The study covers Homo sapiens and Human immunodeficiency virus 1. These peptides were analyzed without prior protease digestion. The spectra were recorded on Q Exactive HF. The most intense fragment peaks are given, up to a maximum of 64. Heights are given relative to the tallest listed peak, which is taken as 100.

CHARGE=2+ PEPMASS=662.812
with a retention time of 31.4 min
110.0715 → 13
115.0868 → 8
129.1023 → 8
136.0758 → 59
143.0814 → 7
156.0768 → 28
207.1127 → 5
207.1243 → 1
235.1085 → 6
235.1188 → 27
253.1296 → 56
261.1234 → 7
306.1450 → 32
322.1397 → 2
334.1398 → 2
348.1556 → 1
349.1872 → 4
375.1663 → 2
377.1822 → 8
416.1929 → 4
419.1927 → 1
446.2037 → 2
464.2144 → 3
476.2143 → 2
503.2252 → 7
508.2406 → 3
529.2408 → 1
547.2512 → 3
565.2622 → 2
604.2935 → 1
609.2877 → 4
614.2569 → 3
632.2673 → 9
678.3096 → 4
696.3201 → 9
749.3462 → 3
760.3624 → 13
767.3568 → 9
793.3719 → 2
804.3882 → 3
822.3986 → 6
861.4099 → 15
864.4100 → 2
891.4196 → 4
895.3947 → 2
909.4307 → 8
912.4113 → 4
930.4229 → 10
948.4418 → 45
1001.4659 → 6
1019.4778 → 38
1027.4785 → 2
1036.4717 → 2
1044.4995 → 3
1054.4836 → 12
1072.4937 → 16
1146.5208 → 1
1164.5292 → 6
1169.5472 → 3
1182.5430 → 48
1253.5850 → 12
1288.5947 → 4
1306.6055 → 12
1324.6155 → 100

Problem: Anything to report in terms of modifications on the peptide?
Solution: No modifications to list.

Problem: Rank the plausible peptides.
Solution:
- AAYASTKESYPH, probability 99%

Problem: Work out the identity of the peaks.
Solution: 156.08 is y1; 253.13 is y2; 416.19 is y3; 503.23 is y4; 632.27 is y5; 760.36 is y6; 861.41 is y7; 948.44 is y8; 1019.48 is y9; 1182.54 is y10; 1253.59 is y11; 143.08 is b2; 306.15 is b3; 377.18 is b4; 464.21 is b5; 565.26 is b6; 822.40 is b8; 909.43 is b9; 1072.49 is b10; 1169.55 is b11; 235.12 is y2-H2O; 614.26 is y5-H2O; 930.42 is y8-H2O; 1001.47 is y9-H2O; 1164.53 is y10-H2O; 446.20 is b5-H2O; 547.25 is b6-H2O; 804.39 is b8-H2O; 891.42 is b9-H2O; 1054.48 is b10-H2O; 115.09 is a2; 349.19 is a4; 1044.50 is a10; 1324.62 is prec; 207.11 is internal-AY-CO; 235.11 is internal-AY; 261.12 is internal-YP; 322.14 is internal-YAS; 348.16 is internal-SYP; 508.24 is internal-KESY; 110.07 is H immonium; 136.08 is Y immonium